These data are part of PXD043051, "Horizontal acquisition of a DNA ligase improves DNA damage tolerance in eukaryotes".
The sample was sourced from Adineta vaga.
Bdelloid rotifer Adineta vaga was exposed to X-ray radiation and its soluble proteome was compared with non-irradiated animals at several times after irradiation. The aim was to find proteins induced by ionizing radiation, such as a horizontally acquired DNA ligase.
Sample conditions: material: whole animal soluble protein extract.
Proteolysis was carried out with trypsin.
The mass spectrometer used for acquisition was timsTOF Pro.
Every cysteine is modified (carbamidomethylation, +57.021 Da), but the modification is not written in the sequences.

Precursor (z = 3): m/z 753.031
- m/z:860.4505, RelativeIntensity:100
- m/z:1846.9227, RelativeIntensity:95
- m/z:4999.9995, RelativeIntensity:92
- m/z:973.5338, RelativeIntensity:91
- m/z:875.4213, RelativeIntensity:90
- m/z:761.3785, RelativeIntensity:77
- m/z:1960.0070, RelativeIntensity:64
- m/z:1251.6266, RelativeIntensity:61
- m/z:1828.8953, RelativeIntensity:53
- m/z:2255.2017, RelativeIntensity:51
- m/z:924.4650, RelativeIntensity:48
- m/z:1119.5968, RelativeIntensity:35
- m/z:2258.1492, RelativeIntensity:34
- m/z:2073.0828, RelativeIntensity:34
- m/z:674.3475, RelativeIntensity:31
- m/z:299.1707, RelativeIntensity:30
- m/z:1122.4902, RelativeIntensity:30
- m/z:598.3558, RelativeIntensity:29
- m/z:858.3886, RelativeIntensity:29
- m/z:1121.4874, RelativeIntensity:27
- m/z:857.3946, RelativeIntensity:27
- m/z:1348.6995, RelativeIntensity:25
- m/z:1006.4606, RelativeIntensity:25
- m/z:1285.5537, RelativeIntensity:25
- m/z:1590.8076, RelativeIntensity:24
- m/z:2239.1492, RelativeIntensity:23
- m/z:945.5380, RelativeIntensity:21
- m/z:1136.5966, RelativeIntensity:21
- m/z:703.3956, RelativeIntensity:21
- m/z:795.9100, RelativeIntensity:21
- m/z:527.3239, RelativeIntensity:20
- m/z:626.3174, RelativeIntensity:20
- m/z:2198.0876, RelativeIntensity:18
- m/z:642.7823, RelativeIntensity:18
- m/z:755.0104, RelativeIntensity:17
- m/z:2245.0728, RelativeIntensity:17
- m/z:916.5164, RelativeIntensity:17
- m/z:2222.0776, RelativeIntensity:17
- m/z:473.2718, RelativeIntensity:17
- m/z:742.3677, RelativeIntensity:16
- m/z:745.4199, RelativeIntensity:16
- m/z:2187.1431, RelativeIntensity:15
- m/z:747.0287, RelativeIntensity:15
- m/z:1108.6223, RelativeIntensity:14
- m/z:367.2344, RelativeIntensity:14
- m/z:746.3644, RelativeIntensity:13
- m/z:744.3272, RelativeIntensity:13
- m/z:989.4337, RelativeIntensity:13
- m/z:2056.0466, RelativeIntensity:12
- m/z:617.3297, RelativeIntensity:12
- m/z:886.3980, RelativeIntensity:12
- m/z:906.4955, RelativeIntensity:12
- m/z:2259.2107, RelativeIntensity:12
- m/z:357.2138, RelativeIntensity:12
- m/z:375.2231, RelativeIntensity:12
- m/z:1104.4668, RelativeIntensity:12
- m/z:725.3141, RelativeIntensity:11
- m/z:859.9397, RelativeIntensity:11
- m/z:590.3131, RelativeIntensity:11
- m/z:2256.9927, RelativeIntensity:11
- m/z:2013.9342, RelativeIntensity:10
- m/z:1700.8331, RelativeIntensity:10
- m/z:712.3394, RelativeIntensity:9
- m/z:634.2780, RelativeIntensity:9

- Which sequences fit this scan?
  {"DKLGLAFDIYDMNSNGQIDK": 0.99}

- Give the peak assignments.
  299.1707 (internal-GQI) | 357.2138 (b3) | 375.2231 (y3) | 527.3239 (b5) | 598.3558 (b6) | 626.3174 (b11²⁺) | 642.7823 (y11²⁺) | 674.3475 (y6) | 745.4199 (b7) | 747.0287 (precursor-H2O³⁺) | 761.3785 (y7) | 858.3886 (y8-NH3) | 860.4505 (b8) | 875.4213 (y8) | 945.5380 (a9) | 973.5338 (b9) | 989.4337 (y9-NH3) | 1006.4606 (y9) | 1104.4668 (y10-NH3) | 1121.4874 (y10) | 1122.4902 (y10 isotope) | 1136.5966 (b10) | 1251.6266 (b11)

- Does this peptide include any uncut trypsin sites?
  Missed cleavage count: 1; located after K2.

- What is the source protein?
  EF-hand domain-containing protein (EDS130_LOCUS6773, A0A813VK64, Adineta ricciae), residues 104 to 123; it is shared, with other genes numbering 2.

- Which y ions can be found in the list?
  y3, y6, y7, y8, y9, y10 and y11.

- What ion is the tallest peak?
  For m/z 860.4505, the assignment is b8: the first 8 residues (DKLGLAFD), charge 1+.